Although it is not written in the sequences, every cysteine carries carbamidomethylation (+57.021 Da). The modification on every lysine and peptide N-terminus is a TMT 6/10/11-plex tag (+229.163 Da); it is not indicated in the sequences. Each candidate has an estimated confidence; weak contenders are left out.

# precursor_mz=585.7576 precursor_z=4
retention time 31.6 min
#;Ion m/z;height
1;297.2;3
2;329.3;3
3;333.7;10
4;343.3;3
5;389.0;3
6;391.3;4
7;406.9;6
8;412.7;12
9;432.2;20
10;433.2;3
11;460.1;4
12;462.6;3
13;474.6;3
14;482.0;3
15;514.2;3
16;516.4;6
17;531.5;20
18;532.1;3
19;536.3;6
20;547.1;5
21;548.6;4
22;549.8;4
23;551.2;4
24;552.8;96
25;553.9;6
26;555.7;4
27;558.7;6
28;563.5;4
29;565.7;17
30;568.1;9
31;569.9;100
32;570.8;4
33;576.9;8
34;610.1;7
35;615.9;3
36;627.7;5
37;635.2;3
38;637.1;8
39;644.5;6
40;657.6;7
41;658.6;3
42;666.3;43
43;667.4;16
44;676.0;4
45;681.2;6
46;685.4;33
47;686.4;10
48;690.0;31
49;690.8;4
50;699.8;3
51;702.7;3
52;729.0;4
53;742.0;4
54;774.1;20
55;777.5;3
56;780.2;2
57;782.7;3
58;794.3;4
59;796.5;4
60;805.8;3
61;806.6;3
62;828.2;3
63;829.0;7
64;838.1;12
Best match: AW(kyn)GHPCEM(ox)CPAQPHPCR
Est. probability: 0.85
Modifications: oxidation to kynurenine on W2 and oxidation on M8
Elemental formula: C94[13C]4H147N30[15N]O28S4
Calculated mass: 2339.0019 Da
Error: -0.3 ppm
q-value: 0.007
Source protein: Fibrillin-1 (Fbn1, Q61554)
Location: 216-232
Protein's organism: Mus musculus
Measured neutral mass: 2339.001 Da
Fragment annotation: y(5)(2+) 333.7, y(3) 432.2, y(3) M+1 433.2, y(13)(3+) 552.8, b(14)(3+) 637.1, y(5) 666.3, b(4) 685.4, b(4) M+1 686.4, b(9)(2+) 690.0, b(11)(2+) 774.1, y(6) 794.3, b(12)(2+) 838.1

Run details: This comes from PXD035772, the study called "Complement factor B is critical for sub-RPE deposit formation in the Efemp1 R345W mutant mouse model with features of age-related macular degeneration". Sample organism: Mus musculus. The peptides come from proteins digested with trypsin. Fragmentation by CID; spectra measured on Orbitrap Fusion Lumos. MS2 resolution: low (0.5 m/z tolerance).